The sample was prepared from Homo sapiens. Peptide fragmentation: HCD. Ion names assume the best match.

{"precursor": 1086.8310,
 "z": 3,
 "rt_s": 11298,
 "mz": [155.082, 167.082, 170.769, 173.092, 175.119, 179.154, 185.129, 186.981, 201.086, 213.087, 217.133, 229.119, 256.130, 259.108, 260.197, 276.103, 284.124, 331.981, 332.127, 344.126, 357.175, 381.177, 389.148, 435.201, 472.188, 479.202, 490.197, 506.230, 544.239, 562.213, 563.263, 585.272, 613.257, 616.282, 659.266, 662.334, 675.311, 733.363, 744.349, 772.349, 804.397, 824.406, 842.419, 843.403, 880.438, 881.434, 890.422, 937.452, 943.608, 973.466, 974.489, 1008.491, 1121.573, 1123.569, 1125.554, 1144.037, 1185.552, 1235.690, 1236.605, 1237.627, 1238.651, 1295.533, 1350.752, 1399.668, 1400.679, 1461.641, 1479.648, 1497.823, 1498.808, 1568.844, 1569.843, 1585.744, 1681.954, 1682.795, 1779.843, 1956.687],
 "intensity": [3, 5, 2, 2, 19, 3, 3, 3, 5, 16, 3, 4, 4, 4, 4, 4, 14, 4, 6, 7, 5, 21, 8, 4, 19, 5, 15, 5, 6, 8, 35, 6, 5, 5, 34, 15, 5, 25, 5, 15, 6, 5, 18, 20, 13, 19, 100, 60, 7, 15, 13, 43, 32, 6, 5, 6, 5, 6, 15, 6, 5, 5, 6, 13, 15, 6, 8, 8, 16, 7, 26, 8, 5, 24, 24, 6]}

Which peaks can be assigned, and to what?
155.082 is int. PG | 173.092 is int. TA | 175.119 is y(1)+ | 185.129 is b(2)+ | 201.086 is int. AE | 213.087 is int. PD | 229.119 is int. DL | 284.124 is int. PGE | 332.127 is int. AEM | 344.126 is int. MPD | 357.175 is int. LGGE | 381.177 is int. PPGE | 389.148 is int. GAME | 435.201 is y(3)+ | 506.230 is y(4)+ | 544.239 is int. PPGEY | 562.213 is int. PGEYD | 563.263 is y(5)+ | 659.266 is int. PPGEYD | 662.334 is y(6)+ | 733.363 is y(7)+ | 824.406 is b(9)-H2O+ | 842.419 is b(9)+ | 880.438 is y(8)+ | 881.434 is y(17)-H2O++ | 890.422 is y(17)++ | 937.452 is y(9)+ | 973.466 is b(10)+ | 1008.491 is y(10)+ | 1121.573 is y(11)+ | 1185.552 is b(12)+ | 1236.605 is y(12)+ | 1399.668 is y(13)+ | 1400.679 is y(13)+ 13C | 1461.641 is b(14)-H2O+ | 1479.648 is b(14)+ | 1585.744 is y(15)+ | 1682.795 is y(16)+ | 1779.843 is y(17)+

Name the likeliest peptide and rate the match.
ALLGGETAEMPDMYPPGEYDLAGFAVGAMER (confidence 0.99)

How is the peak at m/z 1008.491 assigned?
m/z 1008.491 is identified as y(10)+, representing the last 10 residues (AGFAVGAMER), charge 1+.